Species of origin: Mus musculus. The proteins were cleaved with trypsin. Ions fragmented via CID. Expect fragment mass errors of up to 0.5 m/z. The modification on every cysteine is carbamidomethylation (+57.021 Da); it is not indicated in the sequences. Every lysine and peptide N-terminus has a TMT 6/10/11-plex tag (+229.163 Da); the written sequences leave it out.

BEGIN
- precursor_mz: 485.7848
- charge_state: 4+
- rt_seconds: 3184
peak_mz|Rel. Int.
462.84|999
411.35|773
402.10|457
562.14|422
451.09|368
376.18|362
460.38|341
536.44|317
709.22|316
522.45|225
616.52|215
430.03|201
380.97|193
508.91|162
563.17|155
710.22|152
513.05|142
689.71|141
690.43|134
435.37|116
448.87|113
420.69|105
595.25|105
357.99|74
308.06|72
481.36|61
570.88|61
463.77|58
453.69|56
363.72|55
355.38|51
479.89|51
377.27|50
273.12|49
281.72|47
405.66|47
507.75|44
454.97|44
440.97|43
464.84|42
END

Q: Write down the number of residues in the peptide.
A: The peptide is 9 residues long.

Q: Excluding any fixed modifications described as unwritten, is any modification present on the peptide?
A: No, nothing to report.

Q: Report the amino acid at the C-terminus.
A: Lysine, written K.

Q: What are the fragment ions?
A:
376.18,y1
562.14,y2
281.72,y2++
709.22,y3
435.37,y4++
508.91,y5++
462.84,b4++
536.44,b5++
616.52,b6++
411.35,b6+++
689.71,b7++
460.38,b7+++
522.45,b8+++
377.27,y1 iso1
563.17,y2 iso1
710.22,y3 iso1

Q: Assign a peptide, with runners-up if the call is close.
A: KVTHFCFWK - 0.99